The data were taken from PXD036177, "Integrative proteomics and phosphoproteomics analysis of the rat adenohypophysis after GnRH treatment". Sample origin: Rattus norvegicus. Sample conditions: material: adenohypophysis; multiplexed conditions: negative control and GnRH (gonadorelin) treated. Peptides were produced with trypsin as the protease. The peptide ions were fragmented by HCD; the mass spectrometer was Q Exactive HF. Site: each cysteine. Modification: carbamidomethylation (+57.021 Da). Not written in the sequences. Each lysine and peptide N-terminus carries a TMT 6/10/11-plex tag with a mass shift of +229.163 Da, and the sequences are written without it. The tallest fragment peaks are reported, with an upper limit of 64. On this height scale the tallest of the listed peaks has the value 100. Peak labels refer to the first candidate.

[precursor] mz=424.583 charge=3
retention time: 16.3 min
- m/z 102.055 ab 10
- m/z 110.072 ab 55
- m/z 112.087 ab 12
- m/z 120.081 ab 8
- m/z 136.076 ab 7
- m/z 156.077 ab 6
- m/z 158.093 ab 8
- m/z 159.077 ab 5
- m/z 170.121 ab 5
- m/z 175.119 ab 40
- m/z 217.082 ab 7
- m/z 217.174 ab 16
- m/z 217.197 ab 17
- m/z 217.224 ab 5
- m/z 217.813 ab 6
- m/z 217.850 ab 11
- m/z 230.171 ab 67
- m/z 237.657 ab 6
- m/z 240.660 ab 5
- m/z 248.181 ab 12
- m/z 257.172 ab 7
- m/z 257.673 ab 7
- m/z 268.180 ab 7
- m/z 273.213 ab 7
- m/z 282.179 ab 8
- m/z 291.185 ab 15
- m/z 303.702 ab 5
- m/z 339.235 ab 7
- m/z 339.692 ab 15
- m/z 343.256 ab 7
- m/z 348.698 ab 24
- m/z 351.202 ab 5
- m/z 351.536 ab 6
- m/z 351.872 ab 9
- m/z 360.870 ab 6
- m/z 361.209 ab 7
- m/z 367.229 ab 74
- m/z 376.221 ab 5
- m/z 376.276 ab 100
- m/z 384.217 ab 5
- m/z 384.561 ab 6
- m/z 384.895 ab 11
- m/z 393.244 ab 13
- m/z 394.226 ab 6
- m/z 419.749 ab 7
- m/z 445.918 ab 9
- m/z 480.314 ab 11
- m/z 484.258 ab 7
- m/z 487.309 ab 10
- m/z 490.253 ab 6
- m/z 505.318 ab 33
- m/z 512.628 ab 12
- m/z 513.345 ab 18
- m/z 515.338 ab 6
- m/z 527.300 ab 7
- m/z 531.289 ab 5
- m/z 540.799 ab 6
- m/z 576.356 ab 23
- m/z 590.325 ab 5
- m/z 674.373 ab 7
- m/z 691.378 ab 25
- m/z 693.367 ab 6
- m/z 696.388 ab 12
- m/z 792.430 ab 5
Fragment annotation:
376.276 y1
505.318 y2
576.356 y3
691.378 y4
792.430 y5
367.229 b1
480.314 b2
240.660 b2++
291.185 b3++
696.388 b4
348.698 b4++
384.217 b5++
487.309 y2-H2O
282.179 b3-H2O++
339.692 b4-H2O++
339.235 a1
217.082 int TD
102.055 imm. E
110.072 imm. H
230.171 intact tag
Peptide matches:
1. HLTDAEK, 0.99
Modified residues: only the fixed ones
Chemical formula: C50[13C]8H96N12[15N]2O17
Cleavages seen: 6 of 6
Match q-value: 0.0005
Peptide ends: one end was not made by the enzyme
Order taken from the database: none